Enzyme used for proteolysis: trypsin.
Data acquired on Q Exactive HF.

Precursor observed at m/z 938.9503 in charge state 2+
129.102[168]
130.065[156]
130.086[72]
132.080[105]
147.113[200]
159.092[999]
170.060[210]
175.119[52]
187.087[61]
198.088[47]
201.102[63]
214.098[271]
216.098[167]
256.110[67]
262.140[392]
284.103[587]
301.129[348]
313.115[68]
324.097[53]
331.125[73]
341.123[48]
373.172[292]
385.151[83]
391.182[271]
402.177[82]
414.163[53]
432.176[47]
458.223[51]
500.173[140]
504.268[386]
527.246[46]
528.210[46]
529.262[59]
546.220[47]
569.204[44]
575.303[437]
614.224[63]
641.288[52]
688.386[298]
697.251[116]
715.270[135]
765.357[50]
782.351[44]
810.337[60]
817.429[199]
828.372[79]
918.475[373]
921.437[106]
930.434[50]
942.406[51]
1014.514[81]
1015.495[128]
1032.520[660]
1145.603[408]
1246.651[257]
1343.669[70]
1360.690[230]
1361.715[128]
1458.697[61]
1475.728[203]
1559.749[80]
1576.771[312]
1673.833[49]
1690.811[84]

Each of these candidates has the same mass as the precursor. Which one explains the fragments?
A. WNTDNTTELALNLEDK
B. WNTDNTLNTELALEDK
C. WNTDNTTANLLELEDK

B.

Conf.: 99%
Peaks accounted for:
* 129.102 = y1-H2O+
* 130.086 = y1-NH3+
* 147.113 = y1+
* 159.092 = immonium W
* 198.088 = internal NT-H2O
* 216.098 = internal NT
* 262.140 = y2+
* 284.103 = b2-NH3+
* 301.129 = b2+
* 313.115 = internal NTD-H2O
* 331.125 = internal NTD
* 373.172 = y3-H2O+
* 385.151 = b3-NH3+
* 391.182 = y3+
* 402.177 = b3+
* 432.176 = internal TDNT
* 458.223 = internal LNTE
* 500.173 = b4-NH3+
* 504.268 = y4+
* 575.303 = y5+
* 614.224 = b5-NH3+
* 688.386 = y6+
* 715.270 = b6-NH3+
* 817.429 = y7+
* 918.475 = y8+
* 930.434 = precursor-NH3++
* 1014.514 = y9-H2O+
* 1015.495 = y9-NH3+
* 1032.520 = y9+
* 1145.603 = y10+
* 1246.651 = y11+
* 1343.669 = y12-NH3+
* 1360.690 = y12+
* 1458.697 = y13-NH3+
* 1475.728 = y13+
* 1559.749 = y14-NH3+
* 1576.771 = y14+
* 1690.811 = y15+